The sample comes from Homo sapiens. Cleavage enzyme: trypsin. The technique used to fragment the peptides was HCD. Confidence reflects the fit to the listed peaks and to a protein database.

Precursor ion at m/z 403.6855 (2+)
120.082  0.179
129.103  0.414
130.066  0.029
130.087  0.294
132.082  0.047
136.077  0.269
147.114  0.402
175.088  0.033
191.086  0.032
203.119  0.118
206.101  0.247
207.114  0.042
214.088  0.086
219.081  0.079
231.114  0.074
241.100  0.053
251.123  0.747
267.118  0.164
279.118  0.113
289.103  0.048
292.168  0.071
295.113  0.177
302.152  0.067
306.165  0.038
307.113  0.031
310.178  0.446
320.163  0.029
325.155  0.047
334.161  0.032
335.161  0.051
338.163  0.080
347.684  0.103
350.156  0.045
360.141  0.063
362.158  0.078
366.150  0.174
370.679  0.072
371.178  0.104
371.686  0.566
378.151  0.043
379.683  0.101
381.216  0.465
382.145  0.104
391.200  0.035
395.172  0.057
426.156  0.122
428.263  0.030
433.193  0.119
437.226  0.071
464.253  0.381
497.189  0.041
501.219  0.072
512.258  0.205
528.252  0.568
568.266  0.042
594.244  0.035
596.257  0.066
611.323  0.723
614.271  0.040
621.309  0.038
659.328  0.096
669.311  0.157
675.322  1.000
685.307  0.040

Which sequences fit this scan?
MFM(ox)AYK (confidence 90%); or M(ox)FMAYK (confidence 10%)

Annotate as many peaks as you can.
120.08 → F immonium
129.10 → y1-H2O+
130.09 → y1-NH3+
136.08 → Y immonium
147.11 → y1+
191.09 → int M(ox)A-CO
219.08 → int M(ox)A
251.12 → a2+
267.12 → int FM(ox)-CO
279.12 → b2+
292.17 → y2-H2O+
295.11 → int FM(ox)
306.17 → y5-CH4SO++
310.18 → y2+
338.16 → y5++
362.16 → b3-CH4SO+
366.15 → int FM(ox)A
371.69 → parent-CH4SO++
381.22 → y3+
382.15 → int M(ox)AY
395.17 → parent-NH3++
426.16 → b3+
433.19 → b4-CH4SO+
464.25 → y4-CH4SO+
497.19 → b4+
528.25 → y4+
596.26 → b5-CH4SO+
611.32 → y5-CH4SO+
675.32 → y5+